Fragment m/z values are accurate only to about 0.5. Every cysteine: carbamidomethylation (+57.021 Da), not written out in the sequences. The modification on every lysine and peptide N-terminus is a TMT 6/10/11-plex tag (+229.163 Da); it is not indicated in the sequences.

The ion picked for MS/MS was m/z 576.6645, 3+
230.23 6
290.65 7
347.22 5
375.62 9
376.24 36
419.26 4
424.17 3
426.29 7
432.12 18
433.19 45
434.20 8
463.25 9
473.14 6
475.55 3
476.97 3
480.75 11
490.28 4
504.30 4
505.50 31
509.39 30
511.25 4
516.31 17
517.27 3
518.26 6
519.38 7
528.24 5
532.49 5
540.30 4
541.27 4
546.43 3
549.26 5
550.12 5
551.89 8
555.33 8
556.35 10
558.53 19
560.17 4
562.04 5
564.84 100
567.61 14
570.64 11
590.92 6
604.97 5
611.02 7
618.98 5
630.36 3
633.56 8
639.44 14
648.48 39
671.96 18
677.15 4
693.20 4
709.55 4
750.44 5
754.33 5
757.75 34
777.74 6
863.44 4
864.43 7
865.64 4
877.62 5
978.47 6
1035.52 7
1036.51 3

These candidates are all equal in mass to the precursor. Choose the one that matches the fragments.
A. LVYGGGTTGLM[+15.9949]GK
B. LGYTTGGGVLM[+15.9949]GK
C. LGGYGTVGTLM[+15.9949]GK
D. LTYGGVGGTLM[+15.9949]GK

Answer: A

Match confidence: 0.99
Ion assignments:
375.62,y5 2+
376.24,y1
426.29,y6 2+
433.19,y2
434.20,y2 13C
476.97,y7 2+
480.75,b8-H2O 2+
505.50,y8 2+
509.39,b9-H2O 2+
518.26,b9 2+
570.64,precursor-H2O 3+
639.44,b11-H2O 2+
648.48,b11 2+
750.44,y5
877.62,b7
978.47,b8
1035.52,b9
1036.51,b9 13C